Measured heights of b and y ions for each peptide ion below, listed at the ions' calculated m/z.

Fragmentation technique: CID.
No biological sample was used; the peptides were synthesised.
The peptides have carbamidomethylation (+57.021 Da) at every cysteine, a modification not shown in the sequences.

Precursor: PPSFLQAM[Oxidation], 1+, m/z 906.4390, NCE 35
282.14=4.0 = b3
365.15=2.0 = y3
429.21=15.0 = b4
478.23=3.0 = y4
542.30=36.0 = b5
625.30=10.0 = y5
670.36=50.0 = b6
712.33=5.0 = y6
741.39=100.0 = b7
809.39=14.0 = y7

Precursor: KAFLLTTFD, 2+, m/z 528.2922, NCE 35
281.11=20.0 = y2
347.21=3.0 = b3
382.16=11.0 = y3
460.29=18.0 = b4
461.77=14.0 = b8++
483.21=88.0 = y4
573.38=100.0 = b5
596.29=16.0 = y5
674.42=20.0 = b6
709.38=6.0 = y6
775.47=25.0 = b7
856.45=2.0 = y7
922.54=27.0 = b8
927.48=3.0 = y8

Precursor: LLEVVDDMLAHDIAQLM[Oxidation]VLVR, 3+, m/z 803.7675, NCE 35
274.19=13.0 = y2
356.22=3.0 = b3
387.27=8.0 = y3
437.76=1.0 = y7++
455.29=4.0 = b4
473.28=2.0 = y8++
486.34=16.0 = y4
554.35=3.0 = b5
618.82=7.0 = b11++
633.38=9.0 = y5
655.87=3.0 = y11++
669.38=2.0 = b6
676.33=7.0 = b12++
691.38=3.0 = y12++
732.87=5.0 = b13++
746.46=8.0 = y6
747.93=5.0 = y13++
768.39=5.0 = b14++
784.41=3.0 = b7
832.42=8.0 = b15++
870.96=5.0 = y15++
874.52=7.0 = y7
888.96=11.0 = b16++
915.45=6.0 = b8
928.47=16.0 = y16++
945.55=8.0 = y8
962.48=19.0 = b17++
978.01=35.0 = y17++
1012.02=27.0 = b18++
1027.54=100.0 = y18++
1028.53=35.0 = b9
1068.56=41.0 = b19++
1092.06=43.0 = y19++
1099.57=2.0 = b10
1118.09=15.0 = b20++
1351.66=2.0 = b12
1464.74=2.0 = b13
1535.78=1.0 = b14

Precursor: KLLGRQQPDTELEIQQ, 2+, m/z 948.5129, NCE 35
518.80=1.1 = b9++
568.39=2.2 = b5
630.35=2.2 = y5
633.84=1.1 = b11++
690.39=3.3 = b12++
696.45=3.3 = b6
754.91=14.1 = b13++
811.45=20.7 = b14++
824.51=16.3 = b7
860.44=7.6 = y7
875.48=100.0 = b15++
884.47=7.6 = y15++
921.56=3.3 = b8
1036.59=21.7 = b9
1072.52=5.4 = y9
1137.64=2.2 = b10
1266.68=6.5 = b11
1379.76=5.4 = b12
1508.81=7.6 = b13
1541.76=1.1 = y13
1621.89=8.7 = b14
1767.92=2.2 = y15

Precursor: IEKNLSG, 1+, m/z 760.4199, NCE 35
243.13=4.0 = b2
371.23=12.0 = b3
390.20=4.0 = y4
485.27=32.0 = b4
518.29=45.0 = y5
598.36=100.0 = b5
647.34=2.0 = y6
685.39=58.0 = b6

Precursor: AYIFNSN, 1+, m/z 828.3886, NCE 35
235.11=3.3 = b2
334.14=16.7 = y3
348.19=31.1 = b3
481.20=82.2 = y4
495.26=30.0 = b4
594.29=61.1 = y5
609.30=67.8 = b5
696.34=100.0 = b6
757.35=3.3 = y6